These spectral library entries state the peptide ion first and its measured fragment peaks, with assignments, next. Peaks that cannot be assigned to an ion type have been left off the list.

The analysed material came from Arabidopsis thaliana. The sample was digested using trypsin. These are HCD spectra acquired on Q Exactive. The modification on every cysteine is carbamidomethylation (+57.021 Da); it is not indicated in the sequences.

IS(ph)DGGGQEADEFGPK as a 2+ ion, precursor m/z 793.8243
244.166	4	y2
301.187	8	y3
412.184	3	b5-H3PO4
448.255	6	y4
577.298	6	y5
597.269	3	b7-H3PO4
688.293	4	y14-H3PO4^2+
692.326	8	y6
744.834	100	precursor-H3PO4^2+
763.362	15	y7
892.406	14	y8
1020.457	5	y9
1077.485	8	y10
1134.512	4	y11
1191.531	7	y12
1306.551	3	y13
Match probability: 99%

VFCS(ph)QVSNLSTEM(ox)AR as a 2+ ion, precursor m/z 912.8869
175.119	23	y1
219.149	22	a2
247.144	14	b2
393.191	11	y3
407.175	16	b3
522.235	15	y4
604.255	14	b5-H3PO4
623.284	24	y5
646.315	11	y6-CH4SO
703.322	12	b6-H3PO4
710.314	72	y6
740.830	17	y13-H3PO4^2+
773.309	9	a6
789.823	10	y13^2+
801.300	16	b6
823.401	27	y7
863.903	53	precursor-H3PO4^2+
904.384	15	precursor-NH3^2+
937.441	30	y8
960.476	27	y9-CH4SO
1024.474	100	y9
1115.464	14	b9
1123.539	30	y10
1251.602	8	y11
1320.624	9	y12-H3PO4
1418.606	10	y12
Match probability: 99%

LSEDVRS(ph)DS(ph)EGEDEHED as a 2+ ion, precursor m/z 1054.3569
267.108	3	internal-EH
400.147	9	y3
511.175	3	y4-H2O
529.188	7	y4
644.213	2	y5
700.360	4	b6
783.267	5	y13-H3PO4^2+
830.280	3	y7
832.257	3	y13^2+
840.788	2	y14-H3PO4^2+
874.319	5	b15-H3PO4^2+
884.410	2	b8-H3PO4
938.850	5	b16-H3PO4^2+
959.320	3	y8
982.383	4	b8
987.841	4	b16^2+
1005.365	100	precursor-H3PO4^2+
1045.352	5	precursor-H2O^2+
1051.409	4	b9-H3PO4
1126.323	2	y9
1180.443	2	b10-H3PO4
1481.526	4	b13-H3PO4
1579.512	3	b13
1610.583	4	b14-H3PO4
Match probability: 99%

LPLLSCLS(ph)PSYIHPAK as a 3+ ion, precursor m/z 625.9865
183.149	34	a2
211.144	35	b2
235.119	6	internal-HP
315.202	64	y3
324.227	16	b3
437.313	6	b4
452.262	18	y4
456.751	25	y8^2+
491.263	7	y9-H3PO4^2+
565.346	12	y5
588.291	23	y15^3+
593.326	100	precursor-H3PO4^3+
627.818	10	y11-H3PO4^2+
671.335	25	y12-H3PO4^2+
676.813	9	y11^2+
684.375	8	b6
727.872	22	y13-H3PO4^2+
784.420	19	y14-H3PO4^2+
784.919	21	y14-H3PO4^2+ isotope
815.443	18	y7
832.944	27	y15-H3PO4^2+
866.482	16	b8-H3PO4
881.936	6	y15^2+
912.497	10	y8
Match probability: 99%